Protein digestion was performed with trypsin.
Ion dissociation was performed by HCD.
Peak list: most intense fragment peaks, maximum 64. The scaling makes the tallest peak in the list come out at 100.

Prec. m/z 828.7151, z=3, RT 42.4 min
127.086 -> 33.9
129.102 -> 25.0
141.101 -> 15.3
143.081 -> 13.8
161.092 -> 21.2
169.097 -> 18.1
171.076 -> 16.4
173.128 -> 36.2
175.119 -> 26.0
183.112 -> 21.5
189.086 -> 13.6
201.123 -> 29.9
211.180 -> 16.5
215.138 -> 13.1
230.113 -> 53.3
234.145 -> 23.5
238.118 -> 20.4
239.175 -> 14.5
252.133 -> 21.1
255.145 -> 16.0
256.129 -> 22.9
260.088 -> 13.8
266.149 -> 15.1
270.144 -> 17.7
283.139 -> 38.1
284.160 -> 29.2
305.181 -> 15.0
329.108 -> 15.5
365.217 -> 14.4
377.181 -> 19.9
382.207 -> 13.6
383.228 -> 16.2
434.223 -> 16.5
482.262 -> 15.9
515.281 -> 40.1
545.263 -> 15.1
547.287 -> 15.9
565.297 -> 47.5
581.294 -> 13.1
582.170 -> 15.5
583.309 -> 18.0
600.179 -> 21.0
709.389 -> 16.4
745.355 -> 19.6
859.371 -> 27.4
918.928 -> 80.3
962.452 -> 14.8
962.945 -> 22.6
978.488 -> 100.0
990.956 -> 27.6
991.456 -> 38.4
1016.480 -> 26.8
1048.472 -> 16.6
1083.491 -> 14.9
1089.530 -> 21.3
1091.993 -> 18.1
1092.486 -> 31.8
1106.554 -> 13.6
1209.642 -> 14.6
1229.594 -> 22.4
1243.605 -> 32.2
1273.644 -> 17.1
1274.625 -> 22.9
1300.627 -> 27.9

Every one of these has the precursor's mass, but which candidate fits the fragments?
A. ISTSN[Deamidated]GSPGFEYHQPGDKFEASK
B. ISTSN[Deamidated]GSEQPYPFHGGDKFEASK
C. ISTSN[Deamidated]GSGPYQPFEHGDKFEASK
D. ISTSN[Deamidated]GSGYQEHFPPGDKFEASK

Answer: A, ISTSN[Deamidated]GSPGFEYHQPGDKFEASK.

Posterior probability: 99%
Fragment ions:
978.488 → y9
918.928 → y16++
991.456 → y18++ 13C
283.139 → QPG internal
173.128 → a2
1243.605 → y11
1092.486 → y20++ 13C
201.123 → b2
284.160 → b3-H2O
990.956 → y18++
129.102 → y1-H2O
234.145 → y2
183.112 → b2-H2O
1089.530 → y10-NH3
1091.993 → y20++
1048.472 → y19++
434.223 → y4
709.389 → y6
545.263 → y10-NH3++
305.181 → y3
962.452 → y17++
260.088 → SN[Deamidated]G internal
1106.554 → y10
581.294 → y5